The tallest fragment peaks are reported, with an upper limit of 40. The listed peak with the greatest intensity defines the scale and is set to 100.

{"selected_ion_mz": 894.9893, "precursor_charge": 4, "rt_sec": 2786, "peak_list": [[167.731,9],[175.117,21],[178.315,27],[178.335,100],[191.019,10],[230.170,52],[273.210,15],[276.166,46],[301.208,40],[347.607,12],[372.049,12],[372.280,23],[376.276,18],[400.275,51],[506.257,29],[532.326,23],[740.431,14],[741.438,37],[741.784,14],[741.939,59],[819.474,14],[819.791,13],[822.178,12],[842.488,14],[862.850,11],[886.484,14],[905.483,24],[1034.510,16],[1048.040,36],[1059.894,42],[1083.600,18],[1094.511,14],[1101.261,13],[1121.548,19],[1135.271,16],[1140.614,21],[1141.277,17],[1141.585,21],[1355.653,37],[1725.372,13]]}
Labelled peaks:
y1	175.117
y2	276.166
y4	506.257
y9	1034.510
y10	1121.548
y12	1355.653
y14^2	905.483
y17^2	1048.040
y25^3	1059.894
b1	301.208
b2	400.275
b10^2	741.939
b15^3	741.438
b17^3	819.474
b25^3	1101.261
a1	273.210
a2	372.280
tag ion	230.170
Best candidate: (tmt)-AVPLNASK(tmt)QDGPMPK(tmt)PHSVSLNDTETR (highly likely)
Modifications: a TMT 6/10/11-plex tag on the N-terminus, a TMT 6/10/11-plex tag on K8 and a TMT 6/10/11-plex tag on K15; Theoretical neutral mass: 3575.9339 Da; Mass error: -1.6 ppm; Share of listed intensity explained: 58%; Bonds covered: 10 of 26; Protein: Vesicle-associated membrane protein-associated protein A (VAPA, Q9P0L0); Species: Homo sapiens; Order not fixed by the main ion series: P3-D10, G11-M13, P14-K15, P16-H17, V19-D23, T24-E25

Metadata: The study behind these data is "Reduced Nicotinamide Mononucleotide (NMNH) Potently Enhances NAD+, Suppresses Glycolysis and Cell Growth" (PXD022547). The sample analysed here came from Homo sapiens. The sample: material: cultured cells. Proteolytic enzyme: trypsin. MS instrument: Orbitrap Fusion Lumos | fragmentation: HCD.